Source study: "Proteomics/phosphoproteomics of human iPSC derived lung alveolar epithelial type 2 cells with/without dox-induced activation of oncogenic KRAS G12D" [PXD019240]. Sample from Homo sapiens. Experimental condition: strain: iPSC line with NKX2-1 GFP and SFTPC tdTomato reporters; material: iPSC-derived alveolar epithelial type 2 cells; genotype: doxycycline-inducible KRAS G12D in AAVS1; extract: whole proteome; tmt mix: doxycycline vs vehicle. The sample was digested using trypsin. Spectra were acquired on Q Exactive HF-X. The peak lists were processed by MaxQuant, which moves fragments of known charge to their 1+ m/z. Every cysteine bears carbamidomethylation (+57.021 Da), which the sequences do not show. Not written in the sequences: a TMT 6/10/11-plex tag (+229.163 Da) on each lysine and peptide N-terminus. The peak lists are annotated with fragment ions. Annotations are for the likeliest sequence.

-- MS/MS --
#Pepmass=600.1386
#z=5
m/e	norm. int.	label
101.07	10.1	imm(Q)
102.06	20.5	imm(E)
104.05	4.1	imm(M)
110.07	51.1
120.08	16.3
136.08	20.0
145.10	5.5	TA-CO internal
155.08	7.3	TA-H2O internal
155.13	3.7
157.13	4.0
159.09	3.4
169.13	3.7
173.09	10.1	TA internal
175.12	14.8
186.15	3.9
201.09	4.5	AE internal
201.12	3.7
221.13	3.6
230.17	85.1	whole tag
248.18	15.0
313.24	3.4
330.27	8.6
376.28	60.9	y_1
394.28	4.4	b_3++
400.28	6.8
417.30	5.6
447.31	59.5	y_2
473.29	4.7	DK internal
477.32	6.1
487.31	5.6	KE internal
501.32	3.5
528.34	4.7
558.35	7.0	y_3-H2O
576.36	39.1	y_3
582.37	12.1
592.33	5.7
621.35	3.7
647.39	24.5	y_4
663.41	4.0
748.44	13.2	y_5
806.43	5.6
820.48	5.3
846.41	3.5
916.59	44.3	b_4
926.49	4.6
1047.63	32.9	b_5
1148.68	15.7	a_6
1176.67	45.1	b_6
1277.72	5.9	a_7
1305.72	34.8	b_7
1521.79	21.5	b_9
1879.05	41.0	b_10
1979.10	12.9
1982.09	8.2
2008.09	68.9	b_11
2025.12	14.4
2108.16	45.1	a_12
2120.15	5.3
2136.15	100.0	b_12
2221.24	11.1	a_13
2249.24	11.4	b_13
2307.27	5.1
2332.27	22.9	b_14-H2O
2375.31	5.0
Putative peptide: SKIEMEETDKEQLTAEAK, near certain, 99%
Theoretical neutral mass: 2995.6559 Da
Error: +0.2 ppm
Explained intensity: 76%
Bond coverage: 14 of 17
Protein match: TNFAIP3-interacting protein 1 (TNIP1, Q15025)
Location: 372-389
Stretches of unproven order: S1-I3, T8-D9